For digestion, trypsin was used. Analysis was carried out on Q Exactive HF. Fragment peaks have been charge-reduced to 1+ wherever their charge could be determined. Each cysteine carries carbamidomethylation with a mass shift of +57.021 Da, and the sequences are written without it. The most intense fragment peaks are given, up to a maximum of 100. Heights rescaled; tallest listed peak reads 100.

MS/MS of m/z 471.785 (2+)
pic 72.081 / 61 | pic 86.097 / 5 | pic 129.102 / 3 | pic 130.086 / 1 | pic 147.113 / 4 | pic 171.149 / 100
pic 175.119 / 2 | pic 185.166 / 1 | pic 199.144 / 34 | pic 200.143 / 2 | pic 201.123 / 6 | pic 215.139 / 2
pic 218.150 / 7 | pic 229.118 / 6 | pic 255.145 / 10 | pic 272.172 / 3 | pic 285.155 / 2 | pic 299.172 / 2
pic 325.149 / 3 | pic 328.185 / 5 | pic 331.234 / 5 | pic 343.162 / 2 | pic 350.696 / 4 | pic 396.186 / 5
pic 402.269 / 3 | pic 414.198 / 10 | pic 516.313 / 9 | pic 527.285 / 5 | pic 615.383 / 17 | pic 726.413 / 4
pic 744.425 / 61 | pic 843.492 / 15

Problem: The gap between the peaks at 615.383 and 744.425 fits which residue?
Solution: The spacing comes out at 129.042. That corresponds to glutamate (E), residue mass 129.043.

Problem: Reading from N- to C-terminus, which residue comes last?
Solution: K, that is, lysine.

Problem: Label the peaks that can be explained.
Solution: 147.113 y1+, 218.150 y2+, 331.234 y3+, 402.269 y4+, 516.313 y5+, 615.383 y6+, 744.425 y7+, 843.492 y8+, 199.144 b2+, 328.185 b3+, 129.102 y1-H2O+, 130.086 y1-NH3+, 201.123 y2-NH3+, 726.413 y7-H2O+, 171.149 a2+, 229.118 int(VE), 285.155 int(VNA), 299.172 int(NAL), 325.149 int(EVN-H2O), 343.162 int(EVN), 414.198 int(EVNA), 72.081 immonium V, 86.097 immonium L/I

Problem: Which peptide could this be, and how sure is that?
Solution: VVEVNALAK
Est. probability: 99%
Other contenders: n/a

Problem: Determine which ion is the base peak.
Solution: The ion a2+ accounts for m/z 171.149: the first 2 residues (VV), charge 1+, minus CO.

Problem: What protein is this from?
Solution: 5-methyltetrahydropteroyltriglutamate--homocysteine methyltransferase 1 (MS1, O50008), residues 358 to 366 (not unique: other genes encoding it, 6).

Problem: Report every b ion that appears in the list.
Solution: b2 and b3.